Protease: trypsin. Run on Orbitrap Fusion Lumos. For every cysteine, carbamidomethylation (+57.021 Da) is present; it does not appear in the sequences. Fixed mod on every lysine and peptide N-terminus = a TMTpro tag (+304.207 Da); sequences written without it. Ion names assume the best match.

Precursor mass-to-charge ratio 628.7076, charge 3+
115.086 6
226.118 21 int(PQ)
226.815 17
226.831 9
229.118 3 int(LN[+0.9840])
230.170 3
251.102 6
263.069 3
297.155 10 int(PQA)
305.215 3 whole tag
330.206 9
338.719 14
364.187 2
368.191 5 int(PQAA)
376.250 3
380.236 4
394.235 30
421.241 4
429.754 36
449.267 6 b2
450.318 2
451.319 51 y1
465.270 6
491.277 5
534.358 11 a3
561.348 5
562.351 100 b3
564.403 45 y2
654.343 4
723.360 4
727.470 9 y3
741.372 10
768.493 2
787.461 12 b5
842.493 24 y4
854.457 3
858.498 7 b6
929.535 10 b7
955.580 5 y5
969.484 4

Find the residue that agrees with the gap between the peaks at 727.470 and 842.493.
The gap comes to 115.023. The residue that fits is asparagine (N) with deamidation, residue mass 115.027.

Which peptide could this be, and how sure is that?
  SGLPQAALN[+0.9840]YIK, probability 0.99